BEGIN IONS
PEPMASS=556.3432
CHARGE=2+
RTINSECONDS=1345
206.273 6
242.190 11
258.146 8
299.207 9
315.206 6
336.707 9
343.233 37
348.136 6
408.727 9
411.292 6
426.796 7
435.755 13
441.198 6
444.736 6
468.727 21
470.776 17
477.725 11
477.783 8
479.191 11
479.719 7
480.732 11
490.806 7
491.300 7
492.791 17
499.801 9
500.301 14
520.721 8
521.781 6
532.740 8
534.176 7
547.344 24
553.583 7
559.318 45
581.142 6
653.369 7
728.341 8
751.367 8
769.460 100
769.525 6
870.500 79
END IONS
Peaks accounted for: 559.318 = y5; 336.707 = y6^2 +I; 769.460 = y7 +P; 870.500 = y8 +T; 435.755 = y8^2; 499.801 = y9^2 +K; 242.190 = b2 +IK; 343.233 = b3 +T; 490.806 = y9-H2O^2; 547.344 = parent-H2O^2
Interpretation: IKTPIPSSLR (98%)
Modified residues: none; Formula: C50H90N14O14; Cleavages seen: 5 of 9; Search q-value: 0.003; Measured neutral mass: 1110.672 Da

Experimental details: The biological material was derived from Sus scrofa domesticus. The sample: strain: WSL (wild boar lung cell line); material: cells; genotype: overexpression of ASFV pI73R-GFP. Peptides were produced with trypsin as the protease. The experiment used timsTOF Pro as its mass spectrometer.